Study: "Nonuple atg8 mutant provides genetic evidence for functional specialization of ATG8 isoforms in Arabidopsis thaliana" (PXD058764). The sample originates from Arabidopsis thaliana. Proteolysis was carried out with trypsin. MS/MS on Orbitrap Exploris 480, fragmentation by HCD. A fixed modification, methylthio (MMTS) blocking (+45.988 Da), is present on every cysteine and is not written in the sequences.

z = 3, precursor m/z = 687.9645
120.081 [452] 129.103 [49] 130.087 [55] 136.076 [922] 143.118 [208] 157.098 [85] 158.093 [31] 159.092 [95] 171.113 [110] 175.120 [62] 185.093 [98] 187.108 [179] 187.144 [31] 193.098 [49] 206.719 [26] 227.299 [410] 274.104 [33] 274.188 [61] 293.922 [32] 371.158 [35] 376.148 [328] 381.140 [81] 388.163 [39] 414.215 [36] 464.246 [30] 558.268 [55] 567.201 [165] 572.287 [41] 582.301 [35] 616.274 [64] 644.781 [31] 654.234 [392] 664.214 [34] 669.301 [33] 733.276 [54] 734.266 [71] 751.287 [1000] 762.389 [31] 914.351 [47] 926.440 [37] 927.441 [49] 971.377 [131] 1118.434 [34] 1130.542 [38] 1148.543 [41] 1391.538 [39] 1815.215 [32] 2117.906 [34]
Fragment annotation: 751.287 y7+; 136.076 immonium Y; 120.081 immonium F; 654.234 y6+; 376.148 y7++; 143.118 a2+; 187.108 int VS; 567.201 y5+; 971.377 y9+; 171.113 b2+; 185.093 int PS; 159.092 immonium W; 157.098 int PS-CO; 381.140 y3+; 734.266 y7-NH3+; 175.120 y1+; 558.268 b6+; 733.276 y7-H2O+; 914.351 y8+; 1148.543 b12+; 1391.538 y13+; 388.163 int SGGW; 926.440 b10-H2O+; 414.215 int GGWL; 371.158 int PSGE; 1118.434 y10+; 274.104 int DAS; 158.093 y1-NH3+
Putative IDs: {"AVSGGWLDASFGYPSGECGR": "99%"}
Mods: only the fixed ones; Theoretical neutral mass: 2060.8720 Da; Precursor mass error: -0.2 ppm; Order not fixed by the main ion series: A1-V2, S3-W6, D8-S10, G16-E17, C18-G19